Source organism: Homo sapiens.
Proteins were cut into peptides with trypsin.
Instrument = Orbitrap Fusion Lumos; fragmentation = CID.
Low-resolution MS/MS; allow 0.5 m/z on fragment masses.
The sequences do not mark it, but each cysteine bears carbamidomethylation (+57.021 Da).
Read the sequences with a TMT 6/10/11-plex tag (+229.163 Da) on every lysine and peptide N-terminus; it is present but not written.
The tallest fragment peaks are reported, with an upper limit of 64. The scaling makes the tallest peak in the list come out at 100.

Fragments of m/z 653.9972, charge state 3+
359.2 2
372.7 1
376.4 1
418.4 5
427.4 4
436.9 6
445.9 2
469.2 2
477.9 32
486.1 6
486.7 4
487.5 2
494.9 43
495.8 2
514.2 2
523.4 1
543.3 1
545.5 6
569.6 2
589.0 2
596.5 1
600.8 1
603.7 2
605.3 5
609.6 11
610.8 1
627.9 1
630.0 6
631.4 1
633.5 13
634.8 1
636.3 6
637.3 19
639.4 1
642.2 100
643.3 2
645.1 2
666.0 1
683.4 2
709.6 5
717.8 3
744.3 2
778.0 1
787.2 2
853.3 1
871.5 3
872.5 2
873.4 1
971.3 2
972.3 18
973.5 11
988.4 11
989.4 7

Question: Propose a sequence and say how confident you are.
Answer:
1. EPINSTTPFNSS[+79.9663]K: 0.95
2. EPINSTTPFNS[+79.9663]SK: 0.05
Positional isomers that this scan does not fully resolve.

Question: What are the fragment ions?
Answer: 494.9: y6++, 477.9: b7-H2O++, 972.3: b7, 988.4: y6, 973.5: b7 13C, 989.4: y6 13C, 486.7: b7++, 871.5: b6, 872.5: b6 13C

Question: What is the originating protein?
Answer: Protein ELYS (AHCTF1, Q8WYP5), residues 1070 to 1082.